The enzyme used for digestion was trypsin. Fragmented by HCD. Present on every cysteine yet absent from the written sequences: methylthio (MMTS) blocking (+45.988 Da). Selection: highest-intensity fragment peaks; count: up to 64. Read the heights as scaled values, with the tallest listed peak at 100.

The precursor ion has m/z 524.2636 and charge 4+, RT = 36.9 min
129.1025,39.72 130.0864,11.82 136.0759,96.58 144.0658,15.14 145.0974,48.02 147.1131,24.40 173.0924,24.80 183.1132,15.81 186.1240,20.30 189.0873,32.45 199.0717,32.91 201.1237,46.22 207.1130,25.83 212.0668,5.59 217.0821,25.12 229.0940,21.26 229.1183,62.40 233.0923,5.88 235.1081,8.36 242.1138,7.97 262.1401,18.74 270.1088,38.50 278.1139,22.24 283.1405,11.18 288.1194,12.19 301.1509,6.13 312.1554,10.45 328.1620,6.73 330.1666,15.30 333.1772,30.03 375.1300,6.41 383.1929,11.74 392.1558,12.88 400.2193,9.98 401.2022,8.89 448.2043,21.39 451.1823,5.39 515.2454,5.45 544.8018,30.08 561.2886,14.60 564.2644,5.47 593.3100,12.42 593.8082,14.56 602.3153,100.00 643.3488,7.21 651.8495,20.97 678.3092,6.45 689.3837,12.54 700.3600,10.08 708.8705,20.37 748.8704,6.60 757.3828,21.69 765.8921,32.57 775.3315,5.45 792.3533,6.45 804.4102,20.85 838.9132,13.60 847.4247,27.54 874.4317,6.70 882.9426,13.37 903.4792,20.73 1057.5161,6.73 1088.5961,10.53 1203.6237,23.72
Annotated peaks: y1 +K = 147.1131 | y2 +D = 262.1401 | y3 +A = 333.1772 | y4 +D = 448.2043 | y5 +L = 561.2886 | y6 +K = 689.3837 | y7 +D = 804.4102 | y8 +V = 903.4792 | y10 +GK = 1088.5961 | y10++ = 544.8018 | y11 +N(+0.98) = 1203.6237 | y11++ = 602.3153 | y12++ +V = 651.8495 | y13++ +N = 708.8705 | y14++ +N = 765.8921 | y15++ +Y = 847.4247 | y16++ +A = 882.9426 | b2 +ID = 229.1183 | b3 +T = 330.1666 | b4 +A = 401.2022 | b5 +Y = 564.2644 | b6 +N = 678.3092 | b7 +N = 792.3533 | y1-H2O = 129.1025 | y1-NH3 = 130.0864 | y11-H2O++ = 593.3100 | y13-NH3++ = 700.3600 | y14-NH3++ = 757.3828 | y15-NH3++ = 838.9132 | y16-NH3++ = 874.4317 | b3-H2O = 312.1554 | b4-H2O = 383.1929 | b7-NH3 = 775.3315 | a2 = 201.1237 | int. TA-CO = 145.0974 | int. TA = 173.0924 | int. GK = 186.1240 | int. DT-CO = 189.0873 | int. DT-H2O = 199.0717 | int. AY-CO = 207.1130 | int. DT = 217.0821 | int. NN = 229.0940 | int. AY = 235.1081 | int. DTA-H2O = 270.1088 | int. YN = 278.1139 | int. DTA = 288.1194 | int. N(+0.98)GK = 301.1509 | int. NNV = 328.1620 | int. YNN = 392.1558 | int. VN(+0.98)GK = 400.2193 | int. DTAY = 451.1823 | imm(Y) = 136.0759 | y11-H2O++ isotope = 593.8082
Sequence: IDTAYNNVN(+0.98)GKVDKLDADK
Probability correct: 0.99
Calculated mass: 2093.0277 Da
Backbone bonds with an ion: 16 of 18
Residues the ladder does not order: I1-D2, G10-K11